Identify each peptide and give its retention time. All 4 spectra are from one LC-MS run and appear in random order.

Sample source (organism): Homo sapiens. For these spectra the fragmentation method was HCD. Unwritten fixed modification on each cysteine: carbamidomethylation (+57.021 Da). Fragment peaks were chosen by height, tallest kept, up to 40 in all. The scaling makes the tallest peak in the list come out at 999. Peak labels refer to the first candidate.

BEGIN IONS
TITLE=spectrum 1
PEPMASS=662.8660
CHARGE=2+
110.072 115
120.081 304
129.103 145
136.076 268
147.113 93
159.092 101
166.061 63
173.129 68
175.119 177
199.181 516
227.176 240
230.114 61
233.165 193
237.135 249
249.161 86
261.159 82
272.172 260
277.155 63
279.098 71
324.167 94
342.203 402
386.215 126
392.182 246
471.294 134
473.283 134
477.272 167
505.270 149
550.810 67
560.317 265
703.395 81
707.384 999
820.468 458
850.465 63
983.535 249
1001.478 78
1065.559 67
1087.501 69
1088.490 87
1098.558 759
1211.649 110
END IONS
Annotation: 175.119 [y1 +R], 473.283 [y4 +GQI], 560.317 [y5 +S], 707.384 [y6 +F], 820.468 [y7 +I], 983.535 [y8 +Y], 1098.558 [y9 +D], 1211.649 [y10 +L], 227.176 [b2 +IL], 342.203 [b3 +D], 505.270 [b4 +Y], 199.181 [a2], 477.272 [a4], 233.165 [int. IF-CO], 249.161 [int. YI-CO], 261.159 [int. IF], 277.155 [int. YI], 279.098 [int. DY], 392.182 [int. LDY], 120.081 [immonium F], 136.076 [immonium Y]
Possible peptides:
1) ILDYIFSGQIR	99%
Recorded at 50.5 min

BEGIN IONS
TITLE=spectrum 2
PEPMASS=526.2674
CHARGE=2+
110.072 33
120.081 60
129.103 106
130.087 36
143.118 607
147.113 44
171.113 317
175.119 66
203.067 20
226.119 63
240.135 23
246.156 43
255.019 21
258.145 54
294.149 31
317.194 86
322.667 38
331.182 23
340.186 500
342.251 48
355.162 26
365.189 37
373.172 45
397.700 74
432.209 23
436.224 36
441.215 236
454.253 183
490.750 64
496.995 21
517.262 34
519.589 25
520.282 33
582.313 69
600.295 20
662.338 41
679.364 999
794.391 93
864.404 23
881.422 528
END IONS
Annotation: 175.119 [y1 +R], 246.156 [y2 +A], 317.194 [y3 +A], 454.253 [y4 +H], 582.313 [y5 +Q], 679.364 [y6 +P], 340.186 [y6++], 794.391 [y7 +D], 397.700 [y7++], 881.422 [y8 +S], 441.215 [y8++], 490.750 [y9++ +V], 171.113 [b2 +AV], 258.145 [b3 +S], 373.172 [b4 +D], 662.338 [y6-NH3], 864.404 [y8-NH3], 432.209 [y8-H2O++], 240.135 [b3-H2O], 355.162 [b4-H2O], 143.118 [a2], 517.262 [p-H2O++], 203.067 [int. SD], 226.119 [int. PQ], 110.072 [immonium H]
Possible peptides:
1) AVSDPQHAAR	99%
Recorded at 27.7 min

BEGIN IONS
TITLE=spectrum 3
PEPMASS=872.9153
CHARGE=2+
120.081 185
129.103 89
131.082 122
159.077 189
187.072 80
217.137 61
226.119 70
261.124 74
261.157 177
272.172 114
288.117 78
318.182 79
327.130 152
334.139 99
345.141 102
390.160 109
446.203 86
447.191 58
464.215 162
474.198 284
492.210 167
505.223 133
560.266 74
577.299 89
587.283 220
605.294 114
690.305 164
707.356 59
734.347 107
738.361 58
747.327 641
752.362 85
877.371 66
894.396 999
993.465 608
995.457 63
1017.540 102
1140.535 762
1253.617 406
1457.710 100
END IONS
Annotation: 261.157 [y2 +NK], 505.223 [y4 +DE], 690.305 [y6 +GQ], 747.327 [y7 +G], 894.396 [y8 +F], 993.465 [y9 +V], 1140.535 [y10 +F], 1253.617 [y11 +L], 1457.710 [y13 +GF], 159.077 [b2 +SA], 288.117 [b3 +E], 345.141 [b4 +G], 492.210 [b5 +F], 605.294 [b6 +L], 752.362 [b7 +F], 129.103 [y1-H2O], 877.371 [y8-NH3], 327.130 [b4-H2O], 474.198 [b5-H2O], 587.283 [b6-H2O], 734.347 [b7-H2O], 131.082 [a2], 464.215 [a5], 577.299 [a6], 187.072 [int. EG], 318.182 [int. GFL], 334.139 [int. EGF], 120.081 [immonium F]
Possible peptides:
1) SAEGFLFVFGGQDENK	99%
Recorded at 54.9 min

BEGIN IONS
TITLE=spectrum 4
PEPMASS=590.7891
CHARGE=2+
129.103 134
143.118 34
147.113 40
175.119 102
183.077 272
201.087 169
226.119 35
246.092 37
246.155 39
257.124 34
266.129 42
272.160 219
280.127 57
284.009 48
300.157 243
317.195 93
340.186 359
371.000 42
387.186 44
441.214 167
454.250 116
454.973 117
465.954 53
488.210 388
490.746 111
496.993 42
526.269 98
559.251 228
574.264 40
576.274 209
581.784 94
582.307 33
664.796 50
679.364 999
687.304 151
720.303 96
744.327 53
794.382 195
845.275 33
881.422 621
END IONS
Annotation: 175.119 [y1 +R], 246.155 [y2 +A], 317.195 [y3 +A], 454.250 [y4 +H], 582.307 [y5 +Q], 679.364 [y6 +P], 340.186 [y6++], 794.382 [y7 +D], 881.422 [y8 +S], 441.214 [y8++], 490.746 [y9++ +V], 526.269 [y10++ +A], 201.087 [b2 +[Acetyl]-SA], 300.157 [b3 +V], 387.186 [b4 +S], 183.077 [b2-H2O], 272.160 [a3], 581.784 [p-H2O++], 226.119 [int. PQ]
Possible peptides:
1) [Acetyl]-SAVSDPQHAAR	99%
Recorded at 25.6 min